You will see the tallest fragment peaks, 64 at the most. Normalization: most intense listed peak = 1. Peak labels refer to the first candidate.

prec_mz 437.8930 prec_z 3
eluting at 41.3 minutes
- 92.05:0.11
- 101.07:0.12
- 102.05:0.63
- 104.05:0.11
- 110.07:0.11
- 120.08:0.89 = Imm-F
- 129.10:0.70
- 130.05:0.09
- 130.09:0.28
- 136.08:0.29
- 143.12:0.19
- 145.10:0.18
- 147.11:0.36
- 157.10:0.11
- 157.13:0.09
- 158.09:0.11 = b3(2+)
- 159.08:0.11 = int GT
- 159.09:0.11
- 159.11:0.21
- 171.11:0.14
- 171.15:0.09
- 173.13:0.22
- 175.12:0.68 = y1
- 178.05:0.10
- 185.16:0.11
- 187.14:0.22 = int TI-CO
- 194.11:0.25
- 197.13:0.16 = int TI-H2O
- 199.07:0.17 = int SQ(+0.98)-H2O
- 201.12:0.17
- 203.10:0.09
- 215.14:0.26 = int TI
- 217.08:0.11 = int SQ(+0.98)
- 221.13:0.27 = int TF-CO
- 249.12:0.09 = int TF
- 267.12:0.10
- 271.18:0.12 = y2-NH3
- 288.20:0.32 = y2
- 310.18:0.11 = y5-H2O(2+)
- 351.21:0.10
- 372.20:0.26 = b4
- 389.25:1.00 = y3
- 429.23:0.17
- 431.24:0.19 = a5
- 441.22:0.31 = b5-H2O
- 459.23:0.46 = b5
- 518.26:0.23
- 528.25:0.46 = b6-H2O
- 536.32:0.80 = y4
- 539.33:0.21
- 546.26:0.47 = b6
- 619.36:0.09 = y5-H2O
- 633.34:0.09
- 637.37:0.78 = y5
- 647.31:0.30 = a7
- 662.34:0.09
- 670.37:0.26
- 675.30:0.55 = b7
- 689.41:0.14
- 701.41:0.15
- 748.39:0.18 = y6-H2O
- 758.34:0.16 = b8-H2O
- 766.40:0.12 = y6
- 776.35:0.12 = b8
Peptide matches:
* RGTGSSQ(+0.98)TFTIR, 99%
Chemical formula: C54H90N18O20
Error: -0.5 ppm
Matched intensity: 61%
Cleavages seen: 9 of 11
Order not shown by the fragments: R1-T3

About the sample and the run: Protein digestion was performed with trypsin. MS2 spectra: HCD, acquired on Q Exactive.